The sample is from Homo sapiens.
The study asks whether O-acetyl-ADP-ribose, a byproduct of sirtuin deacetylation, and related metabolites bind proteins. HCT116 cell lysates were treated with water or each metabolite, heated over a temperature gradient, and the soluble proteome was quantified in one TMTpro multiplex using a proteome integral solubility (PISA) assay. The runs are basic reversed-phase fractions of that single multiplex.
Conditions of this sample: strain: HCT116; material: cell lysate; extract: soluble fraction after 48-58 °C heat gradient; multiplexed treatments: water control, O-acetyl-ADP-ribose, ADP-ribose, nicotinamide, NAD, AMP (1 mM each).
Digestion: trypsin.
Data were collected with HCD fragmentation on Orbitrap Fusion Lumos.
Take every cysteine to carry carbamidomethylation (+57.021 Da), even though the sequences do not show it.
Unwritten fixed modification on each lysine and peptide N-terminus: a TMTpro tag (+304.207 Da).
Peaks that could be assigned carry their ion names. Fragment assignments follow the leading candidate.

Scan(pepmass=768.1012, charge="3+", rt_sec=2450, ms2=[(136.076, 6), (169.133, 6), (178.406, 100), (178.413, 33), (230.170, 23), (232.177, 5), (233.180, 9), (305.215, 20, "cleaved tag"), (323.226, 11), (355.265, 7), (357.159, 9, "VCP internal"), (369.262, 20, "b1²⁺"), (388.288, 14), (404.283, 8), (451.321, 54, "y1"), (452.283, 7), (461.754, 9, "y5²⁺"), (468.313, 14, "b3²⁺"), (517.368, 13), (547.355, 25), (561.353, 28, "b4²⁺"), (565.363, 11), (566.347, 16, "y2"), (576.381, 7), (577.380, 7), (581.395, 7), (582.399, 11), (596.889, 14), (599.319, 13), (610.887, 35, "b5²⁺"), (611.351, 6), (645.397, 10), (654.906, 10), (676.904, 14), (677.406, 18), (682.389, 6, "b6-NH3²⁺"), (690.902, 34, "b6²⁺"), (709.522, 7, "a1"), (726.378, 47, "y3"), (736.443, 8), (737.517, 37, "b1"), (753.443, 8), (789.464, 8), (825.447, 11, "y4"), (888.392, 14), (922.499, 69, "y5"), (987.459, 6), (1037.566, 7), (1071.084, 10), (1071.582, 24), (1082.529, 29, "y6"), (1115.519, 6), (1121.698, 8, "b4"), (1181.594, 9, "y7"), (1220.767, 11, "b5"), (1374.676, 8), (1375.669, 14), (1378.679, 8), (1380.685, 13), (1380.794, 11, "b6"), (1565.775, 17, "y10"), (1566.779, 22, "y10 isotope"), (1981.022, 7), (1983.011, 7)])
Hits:
1) KPTWVCPVCDK | very high, 99%
Precursor error: +1.0 ppm
Share of listed intensity explained: 49%
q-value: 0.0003
Protein: E3 SUMO-protein ligase PIAS1 (PIAS1, O75925)
Species: Homo sapiens
Measured neutral mass: 2301.282 Da
Another precursor seems to contribute: FM[Oxidation]CEVQVEGYNYTGM[Oxidation]GNSTNK [z=4] - 565.363: y2 | 599.319: b2 | 753.443: y4 | 888.392: b4 | 987.459: b5 | 1115.519: b6